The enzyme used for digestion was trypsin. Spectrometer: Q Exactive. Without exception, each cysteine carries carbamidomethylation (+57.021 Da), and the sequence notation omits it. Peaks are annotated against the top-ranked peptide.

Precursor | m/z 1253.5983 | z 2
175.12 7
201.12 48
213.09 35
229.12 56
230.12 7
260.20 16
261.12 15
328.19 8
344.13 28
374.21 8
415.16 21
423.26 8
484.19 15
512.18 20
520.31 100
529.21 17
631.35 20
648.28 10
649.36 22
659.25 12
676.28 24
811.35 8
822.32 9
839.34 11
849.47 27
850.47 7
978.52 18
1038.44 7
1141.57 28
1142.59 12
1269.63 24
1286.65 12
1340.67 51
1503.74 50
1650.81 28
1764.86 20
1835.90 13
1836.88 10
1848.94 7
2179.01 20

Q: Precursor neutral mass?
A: 2505.182 Da. Working: subtract the proton mass 1.00728 from the m/z, then multiply by 2.

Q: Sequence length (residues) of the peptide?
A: Length: 21 residues.

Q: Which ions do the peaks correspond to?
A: 520.31 [y4+] | 229.12 [b2+] | 1340.67 [y11+] | 1503.74 [y12+] | 201.12 [a2+] | 213.09 [PD internal] | 1141.57 [y9+] | 1650.81 [y13+] | 344.13 [PDM internal] | 849.47 [y7+] | 1269.63 [y10+] | 676.28 [PDMANF internal] | 649.36 [y5+] | 415.16 [PDMA internal] | 631.35 [y5-H2O+] | 1764.86 [y14+] | 2179.01 [y18+] | 978.52 [y8+] | 529.21 [PDMAN internal] | 260.20 [y2+] | 261.12 [PY internal] | 1835.90 [y15+] | 374.21 [PYL internal] | 328.19 [b3+] | 423.26 [y3+]

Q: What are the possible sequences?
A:
1. DLVPDMANFYAQYESIEPYLK (prob. 0.99)

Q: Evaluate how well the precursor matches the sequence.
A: Error +1.9 ppm vs. calculated m/z 1253.5960.